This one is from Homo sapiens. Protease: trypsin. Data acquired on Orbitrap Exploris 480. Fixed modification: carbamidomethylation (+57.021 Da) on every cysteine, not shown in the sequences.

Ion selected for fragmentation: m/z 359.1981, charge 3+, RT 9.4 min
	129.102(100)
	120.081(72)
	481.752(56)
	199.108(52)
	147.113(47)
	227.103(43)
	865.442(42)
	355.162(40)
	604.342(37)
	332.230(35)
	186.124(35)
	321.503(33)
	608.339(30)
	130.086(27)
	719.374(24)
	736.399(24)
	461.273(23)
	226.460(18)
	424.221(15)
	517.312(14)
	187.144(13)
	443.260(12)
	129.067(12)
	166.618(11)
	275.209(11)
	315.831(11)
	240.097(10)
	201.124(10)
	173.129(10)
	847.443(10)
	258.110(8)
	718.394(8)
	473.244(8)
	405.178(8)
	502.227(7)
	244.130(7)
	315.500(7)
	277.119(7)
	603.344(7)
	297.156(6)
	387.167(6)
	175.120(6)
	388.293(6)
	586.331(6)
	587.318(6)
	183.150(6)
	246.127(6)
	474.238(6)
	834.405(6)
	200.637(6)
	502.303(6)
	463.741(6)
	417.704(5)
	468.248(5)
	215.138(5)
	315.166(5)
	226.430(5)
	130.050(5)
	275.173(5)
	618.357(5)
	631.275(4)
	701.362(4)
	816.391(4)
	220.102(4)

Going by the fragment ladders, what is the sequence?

With m/z 359.1981 and charge 3+, the precursor has a neutral mass of 1074.572 Da.

From the C-terminus, the y series, with water plus one proton (19.018) as its origin:
y1 147.113: +128.095 = K
y2 275.209: +128.096 = K
y3 332.230: +57.021 = G
y4 461.273: +129.043 = E
y5 608.339: +147.066 = F
y6 736.399: +128.060 = Q
y7 865.442: +129.043 = E
From the last y ion to the intact peptide (MH+): 210.14 = a mass that would fit L/I + P

So far the sequence reads [210.14]EQFEGKK, with masses in place of the unread parts.

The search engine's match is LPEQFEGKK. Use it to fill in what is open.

210.14 Da is LP, whose residues add up to 210.137.
The whole peptide comes to 1074.571 Da, against 1074.572 measured.

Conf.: 99%
Annotated peaks:
147.11	y1
275.21	y2
332.23	y3
166.62	y3++
461.27	y4
608.34	y5
736.40	y6
865.44	y7
481.75	y8++
321.50	y8+++
468.25	b4
129.10	y1-H2O
130.09	y1-NH3
443.26	y4-H2O
718.39	y6-H2O
719.37	y6-NH3
424.22	y7-H2O++
183.15	a2
186.12	internal GK
199.11	internal PE-CO
227.10	internal PE
240.10	internal EQ-H2O
258.11	internal EQ
277.12	internal FE
297.16	internal EGK-H2O
315.17	internal EGK
355.16	internal PEQ
387.17	internal EQF-H2O
405.18	internal EQF
502.23	internal PEQF
631.28	internal PEQFE
120.08	F immonium